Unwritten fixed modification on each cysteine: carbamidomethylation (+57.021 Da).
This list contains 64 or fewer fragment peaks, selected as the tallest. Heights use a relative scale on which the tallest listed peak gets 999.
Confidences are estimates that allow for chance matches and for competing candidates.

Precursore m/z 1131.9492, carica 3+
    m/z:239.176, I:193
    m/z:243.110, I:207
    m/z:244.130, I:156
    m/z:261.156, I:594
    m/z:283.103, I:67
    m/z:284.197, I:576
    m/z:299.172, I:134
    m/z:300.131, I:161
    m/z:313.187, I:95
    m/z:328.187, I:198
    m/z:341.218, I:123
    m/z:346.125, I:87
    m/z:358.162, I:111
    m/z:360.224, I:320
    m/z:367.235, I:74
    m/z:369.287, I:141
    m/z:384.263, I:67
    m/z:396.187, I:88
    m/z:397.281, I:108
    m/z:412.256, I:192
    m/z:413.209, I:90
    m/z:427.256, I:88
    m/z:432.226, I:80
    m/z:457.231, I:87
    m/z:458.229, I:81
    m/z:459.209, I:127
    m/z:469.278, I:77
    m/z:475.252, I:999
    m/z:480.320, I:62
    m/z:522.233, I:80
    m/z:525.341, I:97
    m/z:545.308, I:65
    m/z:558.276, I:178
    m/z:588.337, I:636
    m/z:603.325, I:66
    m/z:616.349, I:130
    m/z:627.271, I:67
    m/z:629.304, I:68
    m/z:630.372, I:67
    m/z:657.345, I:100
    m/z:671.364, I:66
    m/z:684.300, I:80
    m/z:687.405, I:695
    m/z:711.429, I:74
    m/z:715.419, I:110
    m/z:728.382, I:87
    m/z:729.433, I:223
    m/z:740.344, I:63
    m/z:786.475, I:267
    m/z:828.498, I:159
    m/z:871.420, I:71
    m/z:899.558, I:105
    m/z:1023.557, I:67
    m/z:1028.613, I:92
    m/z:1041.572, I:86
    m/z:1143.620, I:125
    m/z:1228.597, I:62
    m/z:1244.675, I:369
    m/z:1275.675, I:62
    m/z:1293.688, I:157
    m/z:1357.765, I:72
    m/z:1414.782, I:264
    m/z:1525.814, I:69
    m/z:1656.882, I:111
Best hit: VALIGAGFVGSSYAFALINQGITDELVVIDVNK
How sure: confident, 99%
PTMs: none
Calculated mass: 3392.8232 Da
Precursor mass error: +0.8 ppm
Intensity explained: 77%
Cleavages seen: 18 of 32
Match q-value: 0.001
Taxon: Bacillus subtilis
Assignments:
y4: 475.252
y6: 687.405
y5: 588.337
y2: 261.156
b3: 284.197
y11: 1244.675
y3: 360.224
y7: 786.475
y13: 1414.782
b8: 729.433
internal NQ: 243.110
internal VID: 328.187
internal ALIN: 412.256
internal NQG: 300.131
b9: 828.498
b14: 1293.688
y2-17: 244.130
a4: 369.287
internal QGI: 299.172
internal ITDE: 459.209
y10: 1143.620
internal LIN: 341.218
internal DEL: 358.162
y15: 1656.882
b4: 397.281
y8: 899.558
b6: 525.341
internal VVID: 427.256
internal DELV: 457.231
internal TDE: 346.125
b12-18: 1041.572
y4-17: 458.229
internal LINQ: 469.278
y12: 1357.765
y14-17: 1525.814
b14-18: 1275.675

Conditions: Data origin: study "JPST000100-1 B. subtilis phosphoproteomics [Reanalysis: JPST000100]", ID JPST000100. Sample source (organism): Bacillus subtilis. The sample: extract: phosphopeptide enrichment. The protease used was trypsin. The spectra were recorded on TripleTOF 5600.